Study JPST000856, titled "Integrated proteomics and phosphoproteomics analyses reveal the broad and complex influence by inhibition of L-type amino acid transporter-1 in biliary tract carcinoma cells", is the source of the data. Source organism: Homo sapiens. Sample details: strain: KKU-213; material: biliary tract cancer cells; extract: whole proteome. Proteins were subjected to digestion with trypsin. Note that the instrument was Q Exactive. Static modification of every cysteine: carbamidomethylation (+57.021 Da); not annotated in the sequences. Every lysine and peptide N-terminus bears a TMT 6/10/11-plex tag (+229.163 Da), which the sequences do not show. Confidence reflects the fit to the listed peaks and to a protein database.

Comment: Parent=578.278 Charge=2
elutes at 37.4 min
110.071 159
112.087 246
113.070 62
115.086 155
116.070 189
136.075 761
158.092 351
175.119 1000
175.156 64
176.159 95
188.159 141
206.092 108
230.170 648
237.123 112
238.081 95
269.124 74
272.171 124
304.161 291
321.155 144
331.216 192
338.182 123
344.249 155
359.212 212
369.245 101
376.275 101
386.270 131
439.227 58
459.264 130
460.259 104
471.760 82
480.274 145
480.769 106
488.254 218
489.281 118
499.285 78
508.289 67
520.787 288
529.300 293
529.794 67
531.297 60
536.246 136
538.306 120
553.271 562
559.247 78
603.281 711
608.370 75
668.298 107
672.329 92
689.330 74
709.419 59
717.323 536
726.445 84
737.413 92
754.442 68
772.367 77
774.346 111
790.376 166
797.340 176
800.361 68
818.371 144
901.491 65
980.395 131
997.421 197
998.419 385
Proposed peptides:
- EEDNTYR, probability 0.99
Modified residues: only the fixed ones | Molecular formula: C45[13C]4H75N12[15N]O19 | Intensity explained: 56% | Protein: AP-1 complex subunit gamma-1 (AP1G1, O43747) | Protein positions: 40-46 | Taxon: Homo sapiens | Observed mass: 1154.541 Da | Stretches of unproven order: none
Marked peaks:
110.071 159 unknown
112.087 246 imm. R-17
113.070 62 unknown
115.086 155 unknown
116.070 189 unknown
136.075 761 imm. Y
158.092 351 y(1)-17
175.119 1000 y(1)
175.156 64 unknown
176.159 95 unknown
188.159 141 unknown
206.092 108 unknown
230.170 648 whole tag
237.123 112 unknown
238.081 95 unknown
269.124 74 unknown
272.171 124 unknown
304.161 291 unknown
321.155 144 y(2)-17
331.216 192 a(1)
338.182 123 y(2)
344.249 155 unknown
359.212 212 b(1)
369.245 101 unknown
376.275 101 unknown
386.270 131 unknown
439.227 58 y(3)
459.264 130 unknown
460.259 104 a(2)
471.760 82 unknown
480.274 145 unknown
480.769 106 unknown
488.254 218 b(2)
489.281 118 unknown
499.285 78 unknown
508.289 67 unknown
520.787 288 unknown
529.300 293 unknown
529.794 67 unknown
531.297 60 unknown
536.246 136 y(4)-17
538.306 120 unknown
553.271 562 y(4)
559.247 78 unknown
603.281 711 b(3)
608.370 75 unknown
668.298 107 y(5)
672.329 92 unknown
689.330 74 a(4)
709.419 59 unknown
717.323 536 b(4)
726.445 84 unknown
737.413 92 unknown
754.442 68 unknown
772.367 77 unknown
774.346 111 unknown
790.376 166 a(5)
797.340 176 y(6)
800.361 68 b(5)-18
818.371 144 b(5)
901.491 65 unknown
980.395 131 unknown
997.421 197 unknown
998.419 385 unknown